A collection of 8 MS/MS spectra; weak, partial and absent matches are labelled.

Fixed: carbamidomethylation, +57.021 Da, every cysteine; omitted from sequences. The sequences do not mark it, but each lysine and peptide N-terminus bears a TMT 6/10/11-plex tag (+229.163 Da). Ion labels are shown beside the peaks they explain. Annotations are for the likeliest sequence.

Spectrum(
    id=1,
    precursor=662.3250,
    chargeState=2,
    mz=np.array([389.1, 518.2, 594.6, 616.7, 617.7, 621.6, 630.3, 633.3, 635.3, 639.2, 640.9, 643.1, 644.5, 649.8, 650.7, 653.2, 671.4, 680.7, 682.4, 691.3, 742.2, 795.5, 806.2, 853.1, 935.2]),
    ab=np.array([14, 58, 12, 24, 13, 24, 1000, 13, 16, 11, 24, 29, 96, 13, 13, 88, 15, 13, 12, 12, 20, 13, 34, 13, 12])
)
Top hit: unidentified

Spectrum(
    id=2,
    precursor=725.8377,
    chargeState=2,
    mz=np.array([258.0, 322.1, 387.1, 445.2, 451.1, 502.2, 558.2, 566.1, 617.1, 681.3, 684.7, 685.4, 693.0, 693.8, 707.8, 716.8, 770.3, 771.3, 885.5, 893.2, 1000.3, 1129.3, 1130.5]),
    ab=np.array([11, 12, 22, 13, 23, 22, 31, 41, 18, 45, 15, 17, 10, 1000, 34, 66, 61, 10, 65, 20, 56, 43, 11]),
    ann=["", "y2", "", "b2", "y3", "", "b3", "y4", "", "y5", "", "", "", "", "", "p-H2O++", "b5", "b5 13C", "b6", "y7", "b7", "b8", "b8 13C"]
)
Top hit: SQLPDDDEM[+15.9949]R, probability 99%

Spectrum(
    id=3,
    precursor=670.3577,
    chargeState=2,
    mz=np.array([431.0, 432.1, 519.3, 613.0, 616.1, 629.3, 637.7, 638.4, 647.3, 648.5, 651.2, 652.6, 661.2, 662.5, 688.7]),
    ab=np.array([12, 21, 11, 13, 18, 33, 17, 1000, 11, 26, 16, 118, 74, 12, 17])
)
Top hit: no reliable match

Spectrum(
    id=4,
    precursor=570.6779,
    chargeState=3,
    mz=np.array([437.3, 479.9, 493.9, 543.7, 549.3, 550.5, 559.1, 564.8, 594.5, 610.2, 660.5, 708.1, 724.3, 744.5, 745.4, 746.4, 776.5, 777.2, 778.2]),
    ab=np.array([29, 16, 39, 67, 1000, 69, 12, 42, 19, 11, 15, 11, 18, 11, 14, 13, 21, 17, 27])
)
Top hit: unassigned

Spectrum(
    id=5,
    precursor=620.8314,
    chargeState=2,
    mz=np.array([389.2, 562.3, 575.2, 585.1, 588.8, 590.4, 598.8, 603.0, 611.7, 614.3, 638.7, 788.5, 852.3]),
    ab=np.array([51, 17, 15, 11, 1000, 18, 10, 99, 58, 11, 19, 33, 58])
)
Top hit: unknown

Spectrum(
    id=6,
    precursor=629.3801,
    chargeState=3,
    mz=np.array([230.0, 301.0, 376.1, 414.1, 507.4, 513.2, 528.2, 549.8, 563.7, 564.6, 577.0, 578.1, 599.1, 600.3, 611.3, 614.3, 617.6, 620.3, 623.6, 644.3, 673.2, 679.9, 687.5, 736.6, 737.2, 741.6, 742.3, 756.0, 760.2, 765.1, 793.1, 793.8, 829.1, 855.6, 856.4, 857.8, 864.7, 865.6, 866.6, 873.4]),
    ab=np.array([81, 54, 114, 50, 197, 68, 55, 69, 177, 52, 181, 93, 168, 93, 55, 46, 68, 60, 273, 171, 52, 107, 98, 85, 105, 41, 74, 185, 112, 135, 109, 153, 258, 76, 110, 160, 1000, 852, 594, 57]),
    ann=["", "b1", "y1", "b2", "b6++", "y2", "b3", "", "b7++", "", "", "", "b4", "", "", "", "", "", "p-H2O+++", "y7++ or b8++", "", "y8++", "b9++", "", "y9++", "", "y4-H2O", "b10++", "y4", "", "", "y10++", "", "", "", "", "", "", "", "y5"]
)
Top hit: ALNAGKICSHK, probability 99%

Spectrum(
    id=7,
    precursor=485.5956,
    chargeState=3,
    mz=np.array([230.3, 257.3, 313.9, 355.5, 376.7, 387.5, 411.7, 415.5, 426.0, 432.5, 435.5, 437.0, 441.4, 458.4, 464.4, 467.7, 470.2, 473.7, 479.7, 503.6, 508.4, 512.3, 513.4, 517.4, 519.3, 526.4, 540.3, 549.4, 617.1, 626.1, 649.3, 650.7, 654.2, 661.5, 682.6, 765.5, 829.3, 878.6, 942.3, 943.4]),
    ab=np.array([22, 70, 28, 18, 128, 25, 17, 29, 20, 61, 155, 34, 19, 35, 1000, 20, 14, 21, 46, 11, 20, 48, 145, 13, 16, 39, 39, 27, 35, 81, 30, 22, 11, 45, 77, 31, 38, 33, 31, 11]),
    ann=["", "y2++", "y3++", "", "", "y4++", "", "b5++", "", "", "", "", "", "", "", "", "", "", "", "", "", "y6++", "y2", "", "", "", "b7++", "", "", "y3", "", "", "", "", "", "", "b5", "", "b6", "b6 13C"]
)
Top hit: SDSYM[+15.9949]LHK, probability 99%

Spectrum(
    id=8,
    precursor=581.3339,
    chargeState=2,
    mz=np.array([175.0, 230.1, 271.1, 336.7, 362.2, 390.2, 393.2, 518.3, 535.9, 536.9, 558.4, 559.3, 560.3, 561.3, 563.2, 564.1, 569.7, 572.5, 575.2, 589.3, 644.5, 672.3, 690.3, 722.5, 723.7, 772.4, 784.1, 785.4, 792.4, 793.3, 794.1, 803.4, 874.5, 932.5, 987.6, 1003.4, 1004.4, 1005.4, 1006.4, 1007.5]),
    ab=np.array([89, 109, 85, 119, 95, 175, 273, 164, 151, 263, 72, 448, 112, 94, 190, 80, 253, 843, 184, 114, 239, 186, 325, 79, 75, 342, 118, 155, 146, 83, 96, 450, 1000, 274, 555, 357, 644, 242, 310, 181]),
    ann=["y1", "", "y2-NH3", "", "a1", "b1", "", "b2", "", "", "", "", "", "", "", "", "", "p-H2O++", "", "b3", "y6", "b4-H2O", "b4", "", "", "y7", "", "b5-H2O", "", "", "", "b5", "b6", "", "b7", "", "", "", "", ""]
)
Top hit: CQATLALR, probability 99%

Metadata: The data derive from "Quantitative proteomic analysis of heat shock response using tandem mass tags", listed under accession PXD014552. Sample origin: Saccharomyces cerevisiae. Expect fragment mass errors of up to 0.5 m/z.